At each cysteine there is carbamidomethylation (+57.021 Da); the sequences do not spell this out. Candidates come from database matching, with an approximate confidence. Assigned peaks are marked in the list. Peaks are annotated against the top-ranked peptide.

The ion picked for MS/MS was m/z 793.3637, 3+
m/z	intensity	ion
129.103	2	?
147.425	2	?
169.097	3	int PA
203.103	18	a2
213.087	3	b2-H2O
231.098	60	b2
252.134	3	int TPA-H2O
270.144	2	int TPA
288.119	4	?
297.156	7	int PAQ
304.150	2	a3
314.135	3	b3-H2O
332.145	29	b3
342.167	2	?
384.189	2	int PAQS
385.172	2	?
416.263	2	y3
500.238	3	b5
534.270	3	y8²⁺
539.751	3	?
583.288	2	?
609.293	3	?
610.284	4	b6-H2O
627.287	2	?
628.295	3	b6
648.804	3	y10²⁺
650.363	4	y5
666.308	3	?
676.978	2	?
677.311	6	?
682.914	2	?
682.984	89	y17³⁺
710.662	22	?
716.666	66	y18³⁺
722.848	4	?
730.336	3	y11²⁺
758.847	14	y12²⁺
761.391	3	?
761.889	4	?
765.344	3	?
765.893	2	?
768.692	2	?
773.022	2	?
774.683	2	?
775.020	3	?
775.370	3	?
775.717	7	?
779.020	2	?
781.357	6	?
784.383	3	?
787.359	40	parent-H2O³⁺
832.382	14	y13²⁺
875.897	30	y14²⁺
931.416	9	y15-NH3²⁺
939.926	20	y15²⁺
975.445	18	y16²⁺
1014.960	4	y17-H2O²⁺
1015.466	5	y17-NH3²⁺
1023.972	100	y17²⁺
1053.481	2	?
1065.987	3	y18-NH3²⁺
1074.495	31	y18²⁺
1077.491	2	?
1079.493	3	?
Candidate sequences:
1. TETPAQSFGYNDCEKSFLQR: very high, 99%
Calculated monoisotopic mass: 2377.0645 Da | Precursor error: +2.0 ppm | Cleavages seen: 12 of 19

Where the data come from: Experimental condition: run type: standard. Fragmentation was carried out by HCD. Material: synthetic peptides.